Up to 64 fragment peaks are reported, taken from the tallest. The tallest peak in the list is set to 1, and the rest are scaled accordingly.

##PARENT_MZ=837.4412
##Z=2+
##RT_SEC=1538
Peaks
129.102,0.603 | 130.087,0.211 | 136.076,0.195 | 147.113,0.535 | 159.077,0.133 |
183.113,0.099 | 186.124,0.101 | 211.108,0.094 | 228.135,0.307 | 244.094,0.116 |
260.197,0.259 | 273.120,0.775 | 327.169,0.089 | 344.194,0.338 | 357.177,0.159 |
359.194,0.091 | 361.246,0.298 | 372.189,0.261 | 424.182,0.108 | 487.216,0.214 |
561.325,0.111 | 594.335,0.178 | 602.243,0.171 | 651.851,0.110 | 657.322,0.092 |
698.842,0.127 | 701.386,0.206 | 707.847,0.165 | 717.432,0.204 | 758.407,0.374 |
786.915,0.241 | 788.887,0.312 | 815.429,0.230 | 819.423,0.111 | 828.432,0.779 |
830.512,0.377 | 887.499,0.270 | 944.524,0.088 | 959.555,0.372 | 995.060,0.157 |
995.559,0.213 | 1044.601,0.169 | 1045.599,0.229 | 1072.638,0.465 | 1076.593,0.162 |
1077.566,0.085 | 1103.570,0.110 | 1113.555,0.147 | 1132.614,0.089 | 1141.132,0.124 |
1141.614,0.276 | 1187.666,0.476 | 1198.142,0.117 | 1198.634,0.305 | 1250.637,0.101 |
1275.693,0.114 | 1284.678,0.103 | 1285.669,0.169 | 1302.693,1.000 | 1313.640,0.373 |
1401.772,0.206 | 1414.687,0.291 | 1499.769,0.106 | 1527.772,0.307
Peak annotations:
129.102 → y1-H2O
130.087 → y1-NH3
147.113 → y1
159.077 → b2
260.197 → y2
273.120 → b3
344.194 → a4
361.246 → y3
372.189 → b4
487.216 → b5
561.325 → y5
594.335 → y10++
602.243 → b6
651.851 → y11++
657.322 → b12++
698.842 → b13-H2O++
701.386 → y12++
707.847 → b13++
717.432 → y6
758.407 → y13++
786.915 → y14++
828.432 → precursor-H2O++
830.512 → y7
959.555 → y8
1072.638 → y9
1113.555 → b10
1187.666 → y10
1284.678 → y11-H2O
1285.669 → y11-NH3
1302.693 → y11
1313.640 → b12
1401.772 → y12
1414.687 → b13
1499.769 → a14
1527.772 → b14
Top candidate: TGNVDDLELRAETLK
Certainty: 0.99
Modifications: none | Calculated mass: 1672.8632 Da | Matched intensity: 70% | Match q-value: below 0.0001 | Source protein: Methyl-accepting chemotaxis protein (MMP0413, Q6M058) | Organism: Methanococcus maripaludis | Neutral mass: 1672.868 Da | Stretches of unproven order: A11-E12

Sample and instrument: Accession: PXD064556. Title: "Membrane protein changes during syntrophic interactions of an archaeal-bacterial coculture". Organisms in this study: Nitratidesulfovibrio vulgaris str. Hildenborough and Methanococcus maripaludis S2. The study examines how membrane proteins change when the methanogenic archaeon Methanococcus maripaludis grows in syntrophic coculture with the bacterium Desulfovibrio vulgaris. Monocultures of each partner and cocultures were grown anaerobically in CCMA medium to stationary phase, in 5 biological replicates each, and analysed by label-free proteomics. Sample conditions: treatment: monoculture; material: whole cells; medium: CCMA medium, anaerobic, 37 °C; time: stationary phase. Enzyme: trypsin. Note that the data were acquired on Orbitrap Exploris 480 with HCD fragmentation.